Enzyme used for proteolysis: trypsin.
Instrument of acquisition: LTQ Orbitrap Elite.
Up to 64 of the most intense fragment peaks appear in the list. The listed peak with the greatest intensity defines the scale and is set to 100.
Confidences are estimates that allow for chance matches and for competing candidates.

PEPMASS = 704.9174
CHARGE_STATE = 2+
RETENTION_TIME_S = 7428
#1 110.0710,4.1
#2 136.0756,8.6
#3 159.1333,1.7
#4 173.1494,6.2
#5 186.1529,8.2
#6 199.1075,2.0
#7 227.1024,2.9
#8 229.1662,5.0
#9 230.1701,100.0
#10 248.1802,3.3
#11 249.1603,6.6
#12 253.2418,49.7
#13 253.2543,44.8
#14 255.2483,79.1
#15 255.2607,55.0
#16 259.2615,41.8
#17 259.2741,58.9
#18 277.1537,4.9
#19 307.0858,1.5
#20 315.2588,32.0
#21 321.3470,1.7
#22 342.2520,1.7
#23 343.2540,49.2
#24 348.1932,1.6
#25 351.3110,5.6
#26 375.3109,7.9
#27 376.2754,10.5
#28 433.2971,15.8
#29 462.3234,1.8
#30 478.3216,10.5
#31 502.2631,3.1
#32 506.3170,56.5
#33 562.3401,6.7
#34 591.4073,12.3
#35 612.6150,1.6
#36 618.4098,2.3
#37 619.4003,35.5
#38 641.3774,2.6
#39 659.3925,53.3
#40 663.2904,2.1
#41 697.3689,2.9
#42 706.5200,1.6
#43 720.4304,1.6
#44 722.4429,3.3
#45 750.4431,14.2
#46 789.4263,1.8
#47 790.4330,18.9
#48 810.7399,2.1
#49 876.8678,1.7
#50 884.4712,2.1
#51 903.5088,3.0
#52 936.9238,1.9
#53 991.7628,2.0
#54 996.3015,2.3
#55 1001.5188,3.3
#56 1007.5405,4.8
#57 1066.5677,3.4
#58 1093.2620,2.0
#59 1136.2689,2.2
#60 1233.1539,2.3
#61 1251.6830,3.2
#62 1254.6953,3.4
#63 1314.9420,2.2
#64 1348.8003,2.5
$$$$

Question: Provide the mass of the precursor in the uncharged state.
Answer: Mass (neutral) 1407.820 Da, computed as (m/z − 1.00728) × 2.

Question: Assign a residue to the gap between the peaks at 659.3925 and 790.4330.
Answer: The gap amounts to 131.0405; the matching residue is methionine (M) at residue mass 131.0405.

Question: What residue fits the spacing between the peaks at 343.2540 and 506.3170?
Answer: Gap: 163.0630 | Match: tyrosine (Y) | Residue mass: 163.0633

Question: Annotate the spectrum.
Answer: imm. Y 136.0756 | tag ion 230.1701 | a1 315.2588 | b1 343.2540 | y1 376.2754 | y2 433.2971 | a2 478.3216 | b2 506.3170 | y3 562.3401 | a3 591.4073 | b3 619.4003 | y4-18 641.3774 | y4 659.3925 | a4 722.4429 | b4 750.4431 | y5 790.4330 | y6 903.5088

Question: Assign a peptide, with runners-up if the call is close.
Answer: [+229.1629]-LYIMPEGK[+229.1629]
Confidence in the match: secure